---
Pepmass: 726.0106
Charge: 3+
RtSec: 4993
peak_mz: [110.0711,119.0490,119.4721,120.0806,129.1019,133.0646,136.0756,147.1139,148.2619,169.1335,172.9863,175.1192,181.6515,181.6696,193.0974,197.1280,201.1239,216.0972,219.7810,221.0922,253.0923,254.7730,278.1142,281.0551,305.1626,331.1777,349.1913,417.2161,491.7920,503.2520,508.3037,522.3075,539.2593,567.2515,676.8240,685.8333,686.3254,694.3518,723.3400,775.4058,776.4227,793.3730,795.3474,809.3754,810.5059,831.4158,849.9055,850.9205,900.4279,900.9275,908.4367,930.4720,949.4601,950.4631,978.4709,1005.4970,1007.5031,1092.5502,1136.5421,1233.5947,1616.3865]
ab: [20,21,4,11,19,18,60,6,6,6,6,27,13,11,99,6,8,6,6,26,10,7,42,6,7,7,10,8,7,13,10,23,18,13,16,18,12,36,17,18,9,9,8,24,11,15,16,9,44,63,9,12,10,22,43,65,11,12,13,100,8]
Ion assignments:
110.0711 → immonium H
120.0806 → immonium F
136.0756 → immonium Y
169.1335 → internal-PV-CO
175.1192 → y1
193.0974 → a2
197.1280 → internal-PV
201.1239 → internal-VT
216.0972 → internal-TN
221.0922 → b2
253.0923 → internal-DH
278.1142 → b3
305.1626 → y2-NH3
503.2520 → y9 2+
522.3075 → y4
676.8240 → y12-H2O 2+
685.8333 → y12 2+
694.3518 → y6
809.3754 → y7
849.9055 → y15 2+
900.4279 → y16 2+
900.9275 → y16 2+ isotope
908.4367 → y8
978.4709 → y18 2+
1005.4970 → y9
1136.5421 → y10
1233.5947 → y11
Possible sequences: {"GYGVTNVDHPMPVDGDTVFR": "99%"}
Modifications: none
Molecular formula: C95H142N26O31S
Theoretical neutral mass: 2175.0055 Da
Precursor error: +2.1 ppm
Intensity explained: 68%
Bonds covered: 13 of 19
Measured neutral mass: 2175.010 Da
Stretches of unproven order: G1-Y2, N6-D8, G15-D16, T17-F19

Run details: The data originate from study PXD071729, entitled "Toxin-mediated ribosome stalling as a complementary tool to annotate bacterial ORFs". Sample from Mycobacterium tuberculosis H37Rv. The enzyme used for digestion was trypsin. Acquired on Orbitrap Eclipse.